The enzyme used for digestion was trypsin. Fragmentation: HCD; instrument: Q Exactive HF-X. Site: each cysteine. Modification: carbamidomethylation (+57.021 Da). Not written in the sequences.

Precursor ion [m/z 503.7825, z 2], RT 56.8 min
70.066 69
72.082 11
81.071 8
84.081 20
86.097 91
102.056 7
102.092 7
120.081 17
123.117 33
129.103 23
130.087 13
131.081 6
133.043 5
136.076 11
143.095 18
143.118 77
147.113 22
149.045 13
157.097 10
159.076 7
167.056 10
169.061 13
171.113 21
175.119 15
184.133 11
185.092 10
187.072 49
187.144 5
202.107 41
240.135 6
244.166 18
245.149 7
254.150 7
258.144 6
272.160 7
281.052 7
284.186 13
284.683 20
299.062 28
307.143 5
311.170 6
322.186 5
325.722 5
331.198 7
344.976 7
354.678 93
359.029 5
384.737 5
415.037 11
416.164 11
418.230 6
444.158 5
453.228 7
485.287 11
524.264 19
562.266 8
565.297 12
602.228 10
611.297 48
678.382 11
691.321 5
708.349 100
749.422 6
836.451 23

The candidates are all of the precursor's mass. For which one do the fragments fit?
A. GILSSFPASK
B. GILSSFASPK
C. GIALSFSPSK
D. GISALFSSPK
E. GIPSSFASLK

Pick D, GISALFSSPK. Matched b and y ions: 3 for A, 5 for B, 6 for C, 10 for D and 3 for E.

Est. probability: 99%
Annotated peaks: 147.113 (y1), 244.166 (y2), 331.198 (y3), 418.230 (y4), 565.297 (y5), 678.382 (y6), 749.422 (y7), 836.451 (y8), 171.113 (b2), 258.144 (b3), 129.103 (y1-H2O), 130.087 (y1-NH3), 240.135 (b3-H2O), 311.170 (b4-H2O), 143.118 (a2), 254.150 (int(ISA-H2O)), 272.160 (int(ISA)), 70.066 (imm P), 84.081 (imm K-NH3), 86.097 (imm L/I), 120.081 (imm F)
Further peaks fit a co-eluting peptide: EGLPSAMFR/2 at m/z 504.25, with 175.119 (y1), 187.072 (b2), 322.186 (y2), 453.228 (y3), 524.264 (y4), 611.297 (y5), 708.349 (y6)